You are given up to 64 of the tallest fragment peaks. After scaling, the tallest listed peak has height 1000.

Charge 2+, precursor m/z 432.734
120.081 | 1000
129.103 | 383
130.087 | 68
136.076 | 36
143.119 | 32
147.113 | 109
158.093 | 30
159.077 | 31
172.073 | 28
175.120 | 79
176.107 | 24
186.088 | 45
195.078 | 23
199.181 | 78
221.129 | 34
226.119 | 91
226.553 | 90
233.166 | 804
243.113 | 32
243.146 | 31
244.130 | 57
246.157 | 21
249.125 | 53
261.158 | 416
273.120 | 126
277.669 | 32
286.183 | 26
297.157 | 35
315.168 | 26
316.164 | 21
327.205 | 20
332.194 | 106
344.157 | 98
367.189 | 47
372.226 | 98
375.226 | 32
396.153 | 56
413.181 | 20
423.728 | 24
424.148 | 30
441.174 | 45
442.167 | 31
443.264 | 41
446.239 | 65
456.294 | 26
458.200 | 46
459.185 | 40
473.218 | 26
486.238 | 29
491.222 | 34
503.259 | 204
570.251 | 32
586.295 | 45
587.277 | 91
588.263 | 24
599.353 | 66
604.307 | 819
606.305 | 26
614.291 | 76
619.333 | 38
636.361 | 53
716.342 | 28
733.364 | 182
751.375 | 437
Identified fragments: 147.11 is y1, 332.19 is y3, 446.24 is y4, 503.26 is y5, 751.38 is y7, 261.16 is b2, 604.31 is b6, 129.10 is y1-H2O, 130.09 is y1-NH3, 243.15 is y2-H2O, 244.13 is y2-NH3, 315.17 is y3-NH3, 733.36 is y7-H2O, 367.19 is y7-H2O^2, 586.30 is b6-H2O, 233.17 is a2, 423.73 is parent-H2O^2, 158.09 is internal-NA-CO, 159.08 is internal-TG, 172.07 is internal-GN, 186.09 is internal-NA, 221.13 is internal-FT-CO, 249.13 is internal-FT, 273.12 is internal-TGN, 344.16 is internal-TGNA, 120.08 is imm(F)
Proposed sequence: IFTGNANK
How sure: 0.99
PTMs: none; Formula: C38H61N11O12; Share of listed intensity explained: 76%; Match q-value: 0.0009; Protein match: Ribose-phosphate pyrophosphokinase (prs, H9UBV1); Measured neutral mass: 863.453 Da

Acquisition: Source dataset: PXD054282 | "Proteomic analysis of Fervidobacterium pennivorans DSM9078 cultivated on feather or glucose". Source species: Fervidobacterium pennivorans DSM 9078. Conditions of this sample: strain: DSM 9078; genome: CP003260. Digested with trypsin. Source instrument: Orbitrap Exploris 480.